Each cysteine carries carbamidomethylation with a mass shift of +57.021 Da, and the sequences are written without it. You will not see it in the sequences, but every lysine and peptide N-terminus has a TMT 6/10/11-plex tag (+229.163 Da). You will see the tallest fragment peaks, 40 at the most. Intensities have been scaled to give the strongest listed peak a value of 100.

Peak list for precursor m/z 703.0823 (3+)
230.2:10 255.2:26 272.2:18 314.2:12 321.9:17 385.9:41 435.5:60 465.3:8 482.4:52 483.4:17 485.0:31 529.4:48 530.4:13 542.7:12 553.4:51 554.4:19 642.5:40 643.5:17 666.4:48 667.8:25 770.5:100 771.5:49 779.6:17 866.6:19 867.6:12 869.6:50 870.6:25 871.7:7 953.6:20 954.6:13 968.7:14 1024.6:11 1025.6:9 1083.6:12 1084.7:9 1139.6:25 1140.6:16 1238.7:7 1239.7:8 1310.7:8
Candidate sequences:
  LGEIQVVDASSLLAPLPR, 99%
PTMs: only the fixed ones | Mass error: -0.0 ppm | Intensity explained: 92% | Cleavages seen: 13 of 17 | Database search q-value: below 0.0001 | Protein: Cytosolic endo-beta-N-acetylglucosaminidase (Engase, Q8BX80) | Protein positions: 592-609 | Organism: Mus musculus | Stretches of unproven order: L1-E3, P15-L16, P17-R18
Identified fragments:
| m/z | ion |
|---|---|
| 255.2 | y2-NH3 |
| 272.2 | y2 |
| 321.9 | b4++ |
| 385.9 | b5++ |
| 435.5 | b6++ |
| 465.3 | y4-NH3 |
| 482.4 | y4 |
| 483.4 | y4 13C |
| 485.0 | b7++ |
| 529.4 | b3 |
| 530.4 | b3 13C |
| 553.4 | y5 |
| 554.4 | y5 13C |
| 642.5 | b4 |
| 643.5 | b4 13C |
| 666.4 | y6 |
| 770.5 | b5 |
| 771.5 | b5 13C |
| 779.6 | y7 |
| 866.6 | y8 |
| 867.6 | y8 13C |
| 869.6 | b6 |
| 870.6 | b6 13C |
| 953.6 | y9 |
| 954.6 | y9 13C |
| 968.7 | b7 |
| 1024.6 | y10 |
| 1083.6 | b8 |
| 1084.7 | b8 13C |
| 1139.6 | y11 |
| 1140.6 | y11 13C |
| 1238.7 | y12 |
| 1310.7 | b11-H2O |

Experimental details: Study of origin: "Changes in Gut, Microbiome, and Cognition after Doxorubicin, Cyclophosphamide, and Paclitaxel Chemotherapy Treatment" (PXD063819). Sample organism: Mus musculus. Proteolysis: trypsin. The spectra were recorded on Orbitrap Eclipse. Fragment masses are of low resolution, good to about 0.5 m/z.